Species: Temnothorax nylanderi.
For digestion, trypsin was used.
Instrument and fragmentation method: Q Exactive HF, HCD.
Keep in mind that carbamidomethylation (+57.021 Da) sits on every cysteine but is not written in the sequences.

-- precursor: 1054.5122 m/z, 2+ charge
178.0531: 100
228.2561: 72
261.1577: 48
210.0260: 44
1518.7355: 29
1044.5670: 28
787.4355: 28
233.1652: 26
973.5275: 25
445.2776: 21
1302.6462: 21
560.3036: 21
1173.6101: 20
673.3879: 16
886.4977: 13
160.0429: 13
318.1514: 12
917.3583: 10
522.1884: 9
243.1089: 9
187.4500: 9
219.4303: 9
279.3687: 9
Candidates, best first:
#1 FLSGGQSEEEASVNLDAINK (0.99)
Elemental formula: C89H142N24O35 | Precursor error: +1.4 ppm | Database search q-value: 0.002 | Specificity: one end was not made by the enzyme | Stretches of unproven order: F1-L2, S3-Q6, S7-E8, A17-K20
Ion assignments: 233.1652 [a2] | 243.1089 [int. GGQ] | 261.1577 [b2] | 445.2776 [y4] | 560.3036 [y5] | 673.3879 [y6] | 787.4355 [y7] | 886.4977 [y8] | 973.5275 [y9] | 1044.5670 [y10] | 1173.6101 [y11] | 1302.6462 [y12] | 1518.7355 [y14]